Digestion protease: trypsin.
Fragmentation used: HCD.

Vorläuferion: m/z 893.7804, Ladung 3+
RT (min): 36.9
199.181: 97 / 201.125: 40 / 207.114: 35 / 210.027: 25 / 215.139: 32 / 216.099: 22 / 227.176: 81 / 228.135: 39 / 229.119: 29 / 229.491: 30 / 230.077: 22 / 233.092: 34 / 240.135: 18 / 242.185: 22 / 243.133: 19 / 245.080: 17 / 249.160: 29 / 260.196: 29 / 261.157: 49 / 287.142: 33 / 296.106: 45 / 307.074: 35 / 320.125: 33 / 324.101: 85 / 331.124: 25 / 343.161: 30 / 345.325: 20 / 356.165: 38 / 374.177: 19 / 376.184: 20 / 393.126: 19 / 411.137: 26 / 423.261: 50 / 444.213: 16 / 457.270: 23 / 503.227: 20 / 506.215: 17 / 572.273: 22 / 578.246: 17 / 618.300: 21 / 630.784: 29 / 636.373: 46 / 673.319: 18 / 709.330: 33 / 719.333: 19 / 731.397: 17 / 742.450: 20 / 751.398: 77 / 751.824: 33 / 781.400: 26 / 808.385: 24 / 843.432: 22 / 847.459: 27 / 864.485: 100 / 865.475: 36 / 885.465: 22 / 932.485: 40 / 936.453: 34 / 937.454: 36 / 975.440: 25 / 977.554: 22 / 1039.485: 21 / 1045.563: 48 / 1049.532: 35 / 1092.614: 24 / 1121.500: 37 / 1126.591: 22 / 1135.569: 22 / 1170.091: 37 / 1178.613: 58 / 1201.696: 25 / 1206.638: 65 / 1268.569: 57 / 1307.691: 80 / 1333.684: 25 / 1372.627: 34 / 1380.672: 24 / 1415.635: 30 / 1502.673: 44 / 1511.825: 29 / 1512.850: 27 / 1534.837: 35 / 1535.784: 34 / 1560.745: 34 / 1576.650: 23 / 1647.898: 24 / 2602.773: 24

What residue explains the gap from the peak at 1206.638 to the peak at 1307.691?
The gap comes to 101.053. The residue that fits is threonine (T), residue mass 101.048.

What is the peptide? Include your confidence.
YC[Carbamidomethyl]SLQNEHLNITNDIIDNVYLK, probability 99%

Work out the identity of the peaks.
260.196,y2 +LK
423.261,y3 +Y
636.373,y5 +NV
751.398,y6 +D
864.485,y7 +I
977.554,y8 +I
1092.614,y9 +D
1206.638,y10 +N
1307.691,y11 +T
1534.837,y13 +NI
1647.898,y14 +L
1178.613,y20^2
324.101,b2 +YC[Carbamidomethyl]
411.137,b3 +S
1372.627,b11
242.185,y2-H2O
847.459,y7-NH3
1126.591,y19-NH3^2
1170.091,y20-NH3^2
393.126,b3-H2O
506.215,b4-H2O
296.106,a2
331.124,internal-TND
343.161,internal-NDI
444.213,internal-ITND